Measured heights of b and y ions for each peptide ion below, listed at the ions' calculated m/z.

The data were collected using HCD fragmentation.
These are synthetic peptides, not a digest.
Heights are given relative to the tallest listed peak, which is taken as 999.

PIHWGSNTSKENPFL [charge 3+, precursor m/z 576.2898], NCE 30
132.102 390 y1
211.144 70 b2
279.170 70 y2
296.156 20 b5(2+)
339.672 20 b6(2+)
348.203 120 b3
376.223 70 y3
396.693 40 b7(2+)
447.217 50 b8(2+)
468.245 40 y8(2+)
534.282 50 b4
554.780 20 b10(2+)
591.304 50 b5
619.309 90 y5
676.323 999 b12(2+)
678.336 50 b6
724.849 50 b13(2+)
747.404 40 y6
792.379 70 b7
798.384 80 b14(2+)
834.436 50 y7
893.426 20 b8
935.483 20 y8
980.458 50 b9

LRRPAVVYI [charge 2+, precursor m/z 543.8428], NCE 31
132.102 50 y1
295.165 210 y2
347.230 70 b6(2+)
394.234 20 y3
396.764 230 b7(2+)
426.294 50 b3
478.295 160 b8(2+)
487.301 999 y8(2+)
661.392 20 y6
792.520 50 b7
817.493 30 y7

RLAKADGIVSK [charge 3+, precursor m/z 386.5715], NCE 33
147.113 519 y1
234.145 999 y2
235.166 10 b4(2+)
270.192 240 b2
270.684 400 b5(2+)
328.198 240 b6(2+)
333.213 509 y3
341.230 719 b3
356.709 140 b7(2+)
409.243 10 y8(2+)
413.251 150 b8(2+)
446.297 50 y4
462.785 30 b9(2+)
469.325 519 b4
503.319 250 y5
506.301 20 b10(2+)
540.362 170 b5
618.346 170 y6
655.389 130 b6
689.383 90 y7
712.410 170 b7
825.494 90 b8

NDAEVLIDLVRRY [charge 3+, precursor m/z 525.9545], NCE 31
182.081 70 y1
230.077 310 b2
301.114 120 b3
338.182 20 y2
353.722 190 y5(2+)
411.235 50 y6(2+)
430.157 30 b4
467.777 150 y7(2+)
524.319 689 y8(2+)
573.853 729 y9(2+)
638.375 729 y10(2+)
673.893 999 y11(2+)
706.436 20 y5
731.407 340 y12(2+)

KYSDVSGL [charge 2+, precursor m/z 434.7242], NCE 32
132.102 999 y1
189.123 859 y2
276.155 130 y3
292.166 70 b2
379.198 120 b3
494.225 500 b4
593.293 210 b5
680.325 90 b6
737.346 220 b7